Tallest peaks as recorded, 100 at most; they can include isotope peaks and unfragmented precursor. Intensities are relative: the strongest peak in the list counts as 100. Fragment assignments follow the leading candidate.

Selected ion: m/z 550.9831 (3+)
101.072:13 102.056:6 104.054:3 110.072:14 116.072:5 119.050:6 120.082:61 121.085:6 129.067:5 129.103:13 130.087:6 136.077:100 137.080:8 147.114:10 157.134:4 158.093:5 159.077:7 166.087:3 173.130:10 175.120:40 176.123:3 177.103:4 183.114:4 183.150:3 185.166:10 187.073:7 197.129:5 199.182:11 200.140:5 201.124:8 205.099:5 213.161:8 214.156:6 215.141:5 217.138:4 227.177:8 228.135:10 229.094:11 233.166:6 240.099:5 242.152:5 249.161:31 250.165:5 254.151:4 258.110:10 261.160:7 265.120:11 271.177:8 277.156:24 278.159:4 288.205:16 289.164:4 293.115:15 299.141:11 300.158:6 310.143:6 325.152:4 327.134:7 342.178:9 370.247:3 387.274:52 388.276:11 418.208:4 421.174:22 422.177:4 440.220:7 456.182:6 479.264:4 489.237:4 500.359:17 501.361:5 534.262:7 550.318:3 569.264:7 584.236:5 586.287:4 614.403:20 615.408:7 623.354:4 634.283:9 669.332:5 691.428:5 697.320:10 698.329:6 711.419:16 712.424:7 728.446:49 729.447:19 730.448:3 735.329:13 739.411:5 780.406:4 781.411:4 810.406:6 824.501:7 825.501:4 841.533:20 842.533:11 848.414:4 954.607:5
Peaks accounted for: 101.072: imm. Q, 102.056: imm. E, 136.077: imm. Y, 137.080: imm. Y iso1, 158.093: y1-NH3, 175.120: y1, 176.123: y1 iso1, 185.166: int. IV-CO, 199.182: int. IL-CO, 200.140: int. LN-CO, 213.161: int. IV, 214.156: int. QI-CO, 227.177: int. IL, 228.135: int. LN, 229.094: int. NN, 240.099: int. EQ-H2O, 242.152: int. QI, 249.161: a2, 250.165: a2 iso1, 258.110: int. EQ, 265.120: int. YE-CO, 271.177: y2-NH3, 277.156: b2, 278.159: b2 iso1, 288.205: y2, 293.115: int. YE, 299.141: int. YY-CO, 327.134: int. YY, 342.178: int. LNN, 370.247: y3-NH3, 387.274: y3, 388.276: y3 iso1, 421.174: int. YEQ, 422.177: int. YEQ iso1, 440.220: b3, 456.182: int. YYE, 500.359: y4, 501.361: y4 iso1, 534.262: int. YEQI, 569.264: b4, 584.236: int. YYEQ, 614.403: y5, 615.408: y5 iso1, 669.332: a5, 697.320: b5, 698.329: b5 iso1, 711.419: y6-NH3, 712.424: y6-NH3 iso1, 728.446: y6, 729.447: y6 iso1, 730.448: y6 iso2, 810.406: b6, 824.501: y7-NH3, 825.501: y7-NH3 iso1, 841.533: y7, 842.533: y7 iso1, 954.607: y8
Match: IYYEQILNNIVIR - secure
Formula: C77H123N19O21
Mass error: +8.1 ppm
Explained intensity: 71%
Bond coverage: 11 of 12
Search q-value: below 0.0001
Protein's organism: Candida albicans
Observed mass: 1649.927 Da

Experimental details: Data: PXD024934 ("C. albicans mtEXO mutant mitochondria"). Species of origin: Candida albicans. Protease for the digest: trypsin. Instrument = LTQ Orbitrap Elite; fragmentation = HCD.